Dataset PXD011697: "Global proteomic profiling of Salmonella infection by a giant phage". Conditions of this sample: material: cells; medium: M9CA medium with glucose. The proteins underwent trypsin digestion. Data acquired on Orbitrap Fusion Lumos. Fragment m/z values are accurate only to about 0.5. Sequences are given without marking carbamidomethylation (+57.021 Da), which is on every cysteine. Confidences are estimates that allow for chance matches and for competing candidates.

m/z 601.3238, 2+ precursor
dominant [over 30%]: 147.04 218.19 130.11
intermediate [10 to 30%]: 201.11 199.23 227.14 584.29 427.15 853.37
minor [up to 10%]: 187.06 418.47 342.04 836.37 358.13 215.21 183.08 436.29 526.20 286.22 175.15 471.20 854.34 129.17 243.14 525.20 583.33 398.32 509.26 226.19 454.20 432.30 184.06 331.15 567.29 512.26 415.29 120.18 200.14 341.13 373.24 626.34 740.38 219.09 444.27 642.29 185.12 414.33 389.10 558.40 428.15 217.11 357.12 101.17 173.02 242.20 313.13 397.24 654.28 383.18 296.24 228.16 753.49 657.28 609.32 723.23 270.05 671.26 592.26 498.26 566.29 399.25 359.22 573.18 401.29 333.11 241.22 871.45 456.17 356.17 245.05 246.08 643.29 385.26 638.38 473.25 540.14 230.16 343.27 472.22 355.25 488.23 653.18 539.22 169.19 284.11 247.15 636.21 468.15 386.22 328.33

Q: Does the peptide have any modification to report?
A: No, there is none to report.

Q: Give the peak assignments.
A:
147.04: y(1) +Q
218.19: y(2) +A
331.15: y(3) +L
432.30: y(4) +T
227.14: b(2) +LI
456.17: b(4) +DN
584.29: b(5) +Q
671.26: b(6) +S
871.45: b(8) +VT
130.11: y(1)-NH3
201.11: y(2)-NH3
313.13: y(3)-H2O
566.29: b(5)-H2O
567.29: b(5)-NH3
654.28: b(6)-NH3
853.37: b(8)-H2O
199.23: a(2)

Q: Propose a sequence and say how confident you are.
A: LIDNQSVTLAQ, probability 99%